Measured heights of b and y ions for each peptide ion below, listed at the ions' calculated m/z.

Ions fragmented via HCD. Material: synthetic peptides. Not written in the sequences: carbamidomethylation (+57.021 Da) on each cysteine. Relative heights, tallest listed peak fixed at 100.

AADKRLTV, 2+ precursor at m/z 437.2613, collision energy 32
118.086 9% "y1"
143.081 36% "b2"
219.134 13% "y2"
258.108 7% "b3"
271.656 4% "b5++"
308.711 28% "y5++"
366.224 32% "y6++"
378.722 7% "b7++"
401.743 68% "y7++"
488.319 22% "y4"
542.305 9% "b5"
616.414 59% "y5"
655.389 4% "b6"
731.441 100% "y6"
756.436 4% "b7"
802.478 20% "y7"

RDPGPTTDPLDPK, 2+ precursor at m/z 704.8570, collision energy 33
147.113 10% "y1"
244.166 100% "y2"
272.135 18% "b2"
359.193 3% "y3"
426.210 1% "b4"
469.222 2% "b9++"
569.329 20% "y5"
624.310 1% "b6"
725.358 1% "b7"
840.385 49% "b8"
886.452 1% "y8"
1050.521 4% "b10"
1137.579 2% "y11"
1165.548 48% "b11"

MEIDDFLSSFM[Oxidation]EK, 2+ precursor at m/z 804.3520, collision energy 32
147.113 4% "y1"
261.090 100% "b2"
276.155 4% "y2"
374.174 8% "b3"
423.191 13% "y3"
489.201 6% "b4"
560.255 3% "y9++"
570.259 12% "y4"
604.228 5% "b5"
657.291 19% "y5"
744.323 50% "y6"
751.297 2% "b6"
857.407 29% "y7"
1004.476 14% "y8"
1119.503 16% "y9"
1234.530 29% "y10"
1347.614 14% "y11"
1476.656 3% "y12"

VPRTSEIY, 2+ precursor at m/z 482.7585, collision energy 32
182.081 34% "y1"
295.165 3% "y2"
335.680 4% "b6++"
353.230 2% "b3"
541.309 4% "b5"
670.352 100% "b6"
768.389 2% "y6"
783.436 23% "b7"
865.441 10% "y7"

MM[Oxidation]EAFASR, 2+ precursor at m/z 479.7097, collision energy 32
175.119 10% "y1"
262.151 7% "y2"
279.083 23% "b2"
333.188 15% "y3"
408.126 8% "b3"
414.189 9% "y7++"
479.163 3% "b4"
480.257 39% "y4"
551.294 44% "y5"
680.336 100% "y6"
827.372 15% "y7"

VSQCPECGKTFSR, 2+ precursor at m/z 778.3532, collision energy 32
175.119 5% "y1"
262.151 6% "y2"
315.166 4% "b3"
409.219 7% "y3"
475.197 8% "b4"
510.267 11% "y4"
541.258 19% "y9++"
621.274 21% "y10++"
685.303 5% "y11++"
695.383 12% "y6"
728.819 14% "y12++"
855.414 13% "y7"
984.457 7% "y8"
1081.510 100% "y9"
1241.540 20% "y10"

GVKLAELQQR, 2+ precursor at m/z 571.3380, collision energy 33
157.097 5% "b2"
175.119 35% "y1"
285.192 8% "b3"
303.178 8% "y2"
398.276 32% "b4"
431.236 8% "y3"
469.313 10% "b5"
493.293 62% "y8++"
544.320 20% "y4"
673.363 48% "y5"
744.400 100% "y6"
857.484 85% "y7"
985.579 12% "y8"

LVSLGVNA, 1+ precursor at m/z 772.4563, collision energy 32
204.098 100% "y2"
213.160 74% "b2"
300.192 99% "b3"
303.166 25% "y3"
360.188 24% "y4"
470.297 85% "b5"
473.272 22% "y5"
560.304 16% "y6"
569.366 22% "b6"

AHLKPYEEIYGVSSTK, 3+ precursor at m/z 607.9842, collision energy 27
147.113 5% "y1"
209.103 40% "b2"
248.160 5% "y2"
322.187 15% "b3"
335.193 6% "y3"
355.703 2% "b6++"
371.193 15% "y7++"
420.224 9% "b7++"
422.225 18% "y4"
427.735 3% "y8++"
450.282 4% "b4"
484.745 60% "b8++"
521.293 10% "y5"
541.287 42% "b9++"
578.314 85% "y6"
622.819 9% "b10++"
651.330 6% "b11++"
686.835 13% "y12++"
700.864 2% "b12++"
710.398 3% "b6"
741.378 100% "y7"
744.380 1% "b13++"
750.883 9% "y13++"
807.425 16% "y14++"
839.441 6% "b7"
854.462 17% "y8"
968.484 29% "b8"
983.504 10% "y9"
1081.568 13% "b9"
1112.547 4% "y10"
1372.663 7% "y12"

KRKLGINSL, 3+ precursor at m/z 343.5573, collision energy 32
132.102 100% "y1"
219.134 31% "y2"
285.203 17% "b2"
292.206 25% "b5++"
348.748 63% "b6++"
405.769 61% "b7++"
413.298 13% "b3"
449.285 37% "b8++"
526.382 5% "b4"
583.404 30% "b5"
696.488 19% "b6"
810.531 5% "b7"

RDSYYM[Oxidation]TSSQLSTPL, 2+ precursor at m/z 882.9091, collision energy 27
229.155 100% "y2"
272.135 1% "b2"
330.202 9% "y3"
467.192 2% "b7++"
510.708 2% "b8++"
522.231 3% "b4"
554.224 2% "b9++"
618.253 5% "b10++"
674.796 11% "b11++"
685.294 4% "b5"
718.312 2% "b12++"
832.329 5% "b6"
933.377 4% "b7"
1020.409 6% "b8"
1107.441 5% "b9"
1235.500 14% "b10"
1348.584 15% "b11"
1435.616 8% "b12"
1536.663 44% "b13"

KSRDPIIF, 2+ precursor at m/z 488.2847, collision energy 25
166.086 14% "y1"
279.170 20% "y2"
349.203 24% "b6++"
392.254 14% "y3"
405.745 100% "b7++"
487.262 18% "b4"
489.307 9% "y4"
697.399 31% "b6"
810.483 11% "b7"
847.467 4% "y7"